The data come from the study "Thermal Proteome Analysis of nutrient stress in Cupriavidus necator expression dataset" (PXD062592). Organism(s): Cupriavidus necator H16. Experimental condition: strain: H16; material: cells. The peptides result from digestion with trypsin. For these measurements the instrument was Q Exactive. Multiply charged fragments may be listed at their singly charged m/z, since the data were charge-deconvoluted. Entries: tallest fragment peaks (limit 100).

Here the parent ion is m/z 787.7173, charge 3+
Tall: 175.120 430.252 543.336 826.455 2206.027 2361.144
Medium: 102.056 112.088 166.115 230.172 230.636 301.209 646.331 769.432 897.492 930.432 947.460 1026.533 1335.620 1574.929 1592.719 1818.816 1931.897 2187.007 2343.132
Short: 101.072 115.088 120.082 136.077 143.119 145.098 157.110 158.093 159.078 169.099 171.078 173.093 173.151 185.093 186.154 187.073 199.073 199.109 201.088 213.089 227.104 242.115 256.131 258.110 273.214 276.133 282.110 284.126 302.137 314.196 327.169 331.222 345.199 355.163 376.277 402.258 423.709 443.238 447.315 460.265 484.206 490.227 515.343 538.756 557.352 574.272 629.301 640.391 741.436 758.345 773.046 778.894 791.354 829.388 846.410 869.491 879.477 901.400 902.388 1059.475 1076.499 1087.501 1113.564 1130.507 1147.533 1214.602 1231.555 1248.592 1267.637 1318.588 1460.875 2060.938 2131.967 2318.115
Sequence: (+229.16)-AELPEGAESTAETAEGEERR
Estimated probability: 99%
Competing matches: nothing close
PTMs: a TMT 6/10/11-plex tag on the N-terminus | Elemental formula: C93[13C]4H158N27[15N]O40 | Intensity explained: 80% | Bonds covered: 17 of 19 | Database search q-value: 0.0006 | Precursor neutral mass: 2360.130 Da
Fragment annotation:
2361.144 → precursor
543.336 → b3
826.455 → b6
430.252 → b2
175.120 → y1
230.172 → intact tag
646.331 → y5
897.492 → b7
769.432 → b5
1818.816 → y17
1335.620 → y12
947.460 → y8
1592.719 → y15
1026.533 → b8
166.115 → y2²⁺
102.056 → Imm-E
230.636 → y3²⁺
1931.897 → y18
301.209 → b1
112.088 → Imm-R-NH3
930.432 → y8-NH3
284.126 → internal PEG
629.301 → y5-NH3
331.222 → y2
201.088 → internal AE
158.093 → y1-NH3
273.214 → a1
227.104 → internal PE
402.258 → a2
173.093 → internal TA
1059.475 → y9-NH3
515.343 → a3
640.391 → b4
2060.938 → y19
1130.507 → y10-NH3
484.206 → internal PEGAE
869.491 → a7
758.345 → y6-NH3
1113.564 → b9
355.163 → internal PEGA
829.388 → y7-NH3
538.756 → y9²⁺
1147.533 → y10
145.098 → internal TA-CO
574.272 → y10²⁺
314.196 → y2-NH3
258.110 → internal EGA
460.265 → y3
157.110 → y1-H2O
187.073 → internal EG
1267.637 → b11-H2O
1248.592 → y11
741.436 → a5
1318.588 → y12-NH3
1231.555 → y11-NH3
1076.499 → y9
199.109 → internal PE-CO
879.477 → b7-H2O
846.410 → y7
1214.602 → b10
302.137 → internal TAE
901.400 → y17-NH3²⁺
423.709 → y7²⁺
443.238 → y3-NH3
159.078 → internal EG-CO